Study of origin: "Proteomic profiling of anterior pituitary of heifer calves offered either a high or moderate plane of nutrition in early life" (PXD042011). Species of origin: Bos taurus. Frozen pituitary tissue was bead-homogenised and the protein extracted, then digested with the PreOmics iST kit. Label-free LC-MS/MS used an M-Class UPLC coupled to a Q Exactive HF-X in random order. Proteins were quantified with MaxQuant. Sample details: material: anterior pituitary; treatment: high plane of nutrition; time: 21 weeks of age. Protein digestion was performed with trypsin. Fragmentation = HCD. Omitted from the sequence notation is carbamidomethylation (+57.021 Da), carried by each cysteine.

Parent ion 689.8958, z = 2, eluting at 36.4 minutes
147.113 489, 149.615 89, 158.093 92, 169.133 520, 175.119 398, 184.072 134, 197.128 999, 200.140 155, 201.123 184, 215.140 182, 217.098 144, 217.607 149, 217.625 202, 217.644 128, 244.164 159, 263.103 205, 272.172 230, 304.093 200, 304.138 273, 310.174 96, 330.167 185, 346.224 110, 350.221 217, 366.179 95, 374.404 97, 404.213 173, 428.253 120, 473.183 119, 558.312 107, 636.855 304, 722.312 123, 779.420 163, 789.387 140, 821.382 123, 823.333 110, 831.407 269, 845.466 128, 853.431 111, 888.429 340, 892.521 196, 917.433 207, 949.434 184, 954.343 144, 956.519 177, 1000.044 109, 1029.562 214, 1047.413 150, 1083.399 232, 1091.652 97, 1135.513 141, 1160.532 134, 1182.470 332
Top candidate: LVHHILQDIYK
Est. probability: 90%
Calculated mass: 1377.7769 Da
Mass error: +0.1 ppm
Intensity explained: 15%
From protein: THUMP domain-containing protein 1 (THUMPD1, Q24K03)
Observed mass: 1377.777 Da
Stretches of unproven order: L1-H3, L6-D8
Peak identities: {"147.11": "y(1)", "310.17": "y(2)", "779.42": "y(6)", "892.52": "y(7)", "1029.56": "y(8)", "350.22": "b(3)", "956.52": "b(8)"}